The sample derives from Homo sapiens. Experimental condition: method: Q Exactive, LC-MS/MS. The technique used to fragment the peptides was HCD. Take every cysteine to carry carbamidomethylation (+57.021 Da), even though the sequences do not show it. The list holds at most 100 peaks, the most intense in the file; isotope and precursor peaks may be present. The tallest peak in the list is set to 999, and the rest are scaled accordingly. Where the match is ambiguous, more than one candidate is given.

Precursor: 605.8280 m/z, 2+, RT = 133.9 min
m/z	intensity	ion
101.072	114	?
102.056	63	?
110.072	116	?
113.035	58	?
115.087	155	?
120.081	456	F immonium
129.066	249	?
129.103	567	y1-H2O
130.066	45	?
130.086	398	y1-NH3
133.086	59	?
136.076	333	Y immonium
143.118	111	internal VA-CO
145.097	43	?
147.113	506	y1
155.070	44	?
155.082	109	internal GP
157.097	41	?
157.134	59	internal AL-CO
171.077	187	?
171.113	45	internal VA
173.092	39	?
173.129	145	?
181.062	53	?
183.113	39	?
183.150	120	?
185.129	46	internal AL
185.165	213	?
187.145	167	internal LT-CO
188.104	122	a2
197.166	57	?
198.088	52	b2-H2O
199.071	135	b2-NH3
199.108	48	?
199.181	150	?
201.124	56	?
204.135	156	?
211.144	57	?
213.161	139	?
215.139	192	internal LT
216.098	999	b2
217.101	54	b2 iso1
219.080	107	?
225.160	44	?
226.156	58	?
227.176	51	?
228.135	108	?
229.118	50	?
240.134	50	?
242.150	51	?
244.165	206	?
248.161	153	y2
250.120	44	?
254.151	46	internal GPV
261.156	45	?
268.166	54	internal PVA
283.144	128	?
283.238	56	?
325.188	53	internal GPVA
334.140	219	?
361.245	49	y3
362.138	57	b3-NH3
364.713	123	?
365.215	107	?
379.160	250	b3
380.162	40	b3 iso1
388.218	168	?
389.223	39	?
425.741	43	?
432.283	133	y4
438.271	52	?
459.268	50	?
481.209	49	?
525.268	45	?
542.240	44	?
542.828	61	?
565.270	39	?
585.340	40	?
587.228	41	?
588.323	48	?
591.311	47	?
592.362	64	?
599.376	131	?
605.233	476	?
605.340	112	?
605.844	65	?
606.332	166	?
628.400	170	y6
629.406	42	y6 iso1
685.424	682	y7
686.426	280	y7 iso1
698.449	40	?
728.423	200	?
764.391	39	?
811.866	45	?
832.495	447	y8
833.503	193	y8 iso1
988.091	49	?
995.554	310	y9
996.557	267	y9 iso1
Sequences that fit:
1. TNYFGPVALTK (high, 99%)
Mass error: +1.7 ppm
Intensity explained: 56%
Bond coverage: 8 of 10
Source protein: Dehydrogenase/reductase SDR family member 7B (DHRS7B, Q6IAN0)
Protein positions: 165-175
Measured neutral mass: 1209.641 Da